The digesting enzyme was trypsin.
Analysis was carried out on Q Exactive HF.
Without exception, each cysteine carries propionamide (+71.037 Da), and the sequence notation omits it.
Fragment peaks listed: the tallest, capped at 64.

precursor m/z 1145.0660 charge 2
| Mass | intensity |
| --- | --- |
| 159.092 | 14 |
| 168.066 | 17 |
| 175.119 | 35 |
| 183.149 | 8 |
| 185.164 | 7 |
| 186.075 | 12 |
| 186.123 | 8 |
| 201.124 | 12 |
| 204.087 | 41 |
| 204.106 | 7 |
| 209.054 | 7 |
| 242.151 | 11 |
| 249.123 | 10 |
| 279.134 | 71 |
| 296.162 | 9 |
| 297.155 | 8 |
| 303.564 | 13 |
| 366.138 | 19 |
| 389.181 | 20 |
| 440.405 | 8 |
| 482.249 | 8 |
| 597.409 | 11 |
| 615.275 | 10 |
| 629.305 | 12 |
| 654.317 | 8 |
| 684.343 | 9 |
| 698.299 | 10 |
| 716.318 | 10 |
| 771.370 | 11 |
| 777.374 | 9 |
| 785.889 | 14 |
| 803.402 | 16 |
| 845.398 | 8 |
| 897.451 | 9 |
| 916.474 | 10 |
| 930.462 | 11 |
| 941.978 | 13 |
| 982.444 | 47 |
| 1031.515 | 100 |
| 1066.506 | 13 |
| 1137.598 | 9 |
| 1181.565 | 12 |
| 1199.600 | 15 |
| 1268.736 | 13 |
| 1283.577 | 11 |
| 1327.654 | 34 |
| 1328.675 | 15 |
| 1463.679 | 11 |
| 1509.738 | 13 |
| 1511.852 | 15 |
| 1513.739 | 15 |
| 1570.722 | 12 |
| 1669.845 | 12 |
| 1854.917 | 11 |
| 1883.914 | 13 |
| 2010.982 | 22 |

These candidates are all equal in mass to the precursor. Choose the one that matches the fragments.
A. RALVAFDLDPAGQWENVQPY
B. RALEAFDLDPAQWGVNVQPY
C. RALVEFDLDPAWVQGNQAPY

B, which is RALEAFDLDPAQWGVNVQPY.

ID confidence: near certain
Annotated peaks: {"159.092": "immonium W", "279.134": "y2", "297.155": "int. PAQ", "389.181": "y3-H2O", "777.374": "b14-NH3^2", "785.889": "b14^2", "803.402": "b7", "916.474": "b8", "941.978": "b17^2", "1031.515": "b9", "1199.600": "b11", "1327.654": "b12", "1513.739": "b13", "1669.845": "b15", "2010.982": "b18"}